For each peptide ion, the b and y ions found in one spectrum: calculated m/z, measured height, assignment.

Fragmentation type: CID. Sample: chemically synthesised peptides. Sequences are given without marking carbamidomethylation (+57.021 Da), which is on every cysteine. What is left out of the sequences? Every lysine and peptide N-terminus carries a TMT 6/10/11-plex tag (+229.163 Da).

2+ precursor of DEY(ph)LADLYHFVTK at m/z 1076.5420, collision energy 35
345.197  600 "b1";
376.276  1700 "y1";
474.240  700 "b2";
477.323  1899 "y2";
512.295  300 "y6^2";
576.392  900 "y3";
626.350  200 "y8^2";
661.869  200 "y9^2";
715.316  200 "b9^2";
717.269  800 "b3";
718.411  700 "y10^2";
723.460  3501 "y4";
830.353  1000 "b4";
838.384  600 "b11^2";
839.926  300 "y11^2";
860.519  3101 "y5";
888.908  500 "b12^2";
901.391  1400 "b5";
904.447  1500 "y12^2";
1016.418  10000 "b6";
1023.582  3501 "y6";
1129.502  2100 "b7";
1136.667  5098 "y7";
1251.693  1200 "y8";
1292.565  1899 "b8";
1322.731  1400 "y9";
1429.624  900 "b9";
1435.815  500 "y10";
1576.692  1200 "b10";
1675.761  700 "b11";
1678.844  500 "y11";
1776.808  400 "b12";
1807.887  500 "y12"

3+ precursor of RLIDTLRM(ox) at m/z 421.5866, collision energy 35
364.237  10000 "b4^2";
386.271  476 "b1";
471.303  476 "b6^2";
536.286  1904 "y4";
549.353  476 "b7^2"

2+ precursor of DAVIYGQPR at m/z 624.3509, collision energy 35
272.172  1300 "y2";
345.197  6299 "b1";
400.230  300 "y3";
416.234  4900 "b2";
416.737  900 "y7^2";
457.252  1801 "y4";
515.303  10000 "b3";
620.315  500 "y5";
628.387  3701 "b4";
733.399  6401 "y6";
791.450  3101 "b5";
832.468  3799 "y7";
848.472  2200 "b6";
903.505  7900 "y8";
976.530  7300 "b7";
1073.583  500 "b8"

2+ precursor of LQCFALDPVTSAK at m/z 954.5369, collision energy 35
343.254  300 "b1";
376.276  500 "y1";
447.313  300 "y2";
471.313  500 "b2";
534.345  500 "y3";
631.344  500 "b3";
635.393  800 "y4";
734.461  100 "y5";
778.412  800 "b4";
831.514  10000 "y6";
849.449  1500 "b5";
946.541  500 "y7";
962.533  600 "b6";
1059.625  700 "y8";
1077.560  8999 "b7";
1130.662  600 "y9";
1273.681  400 "b9";
1277.730  400 "y10";
1437.761  400 "y11";
1532.798  200 "b12";
1565.819  400 "y12"

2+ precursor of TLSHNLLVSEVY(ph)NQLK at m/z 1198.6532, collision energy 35
376.276  5898 "y1";
444.302  800 "b2";
489.360  2200 "y2";
531.334  1200 "b3";
554.340  300 "b8^2";
597.856  300 "b9^2";
617.418  1100 "y3";
645.321  200 "y8^2";
662.377  1000 "b10^2";
668.393  1700 "b4";
731.461  1100 "y4";
751.397  800 "y10^2";
782.436  3601 "b5";
833.426  200 "b12^2";
864.960  500 "y12^2";
890.448  500 "b13^2";
895.520  6401 "b6";
933.490  2200 "y13^2";
954.477  1300 "b14^2";
974.491  2600 "y5";
1008.604  6699 "b7";
1011.019  1700 "b15^2";
1033.548  2600 "y15^2";
1073.559  1801 "y6";
1107.672  10000 "b8";
1202.602  500 "y7";
1289.634  9600 "y8";
1323.747  900 "b10";
1388.702  2600 "y9";
1422.815  1400 "b11";
1501.786  2900 "y10";
1614.870  1300 "y11";
1665.845  600 "b12";
1728.913  1300 "y12";
1779.888  500 "b13";
1865.972  800 "y13";
1907.947  1000 "b14";
1953.004  900 "y14"

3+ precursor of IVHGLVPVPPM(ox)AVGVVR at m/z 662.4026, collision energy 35
290.194  500 "b3^2";
318.705  1200 "b4^2";
343.254  100 "b1";
374.213  100 "y7^2";
375.247  2400 "b5^2";
422.739  200 "y8^2";
424.781  4800 "b6^2";
442.323  500 "b2";
471.266  10000 "y9^2";
473.308  700 "b7^2";
522.842  2400 "b8^2";
569.326  3899 "y11^2";
571.368  200 "b9^2";
579.382  200 "b3";
618.860  700 "y12^2";
619.895  200 "b10^2";
636.403  300 "b4";
749.487  600 "b5";
778.465  100 "b13^2";
821.977  100 "y16^2";
844.471  300 "y8";
848.556  4199 "b6";
906.044  100 "b16^2";
941.524  2600 "y9";
1040.592  100 "y10";
1044.677  1200 "b8";
1137.645  2000 "y11"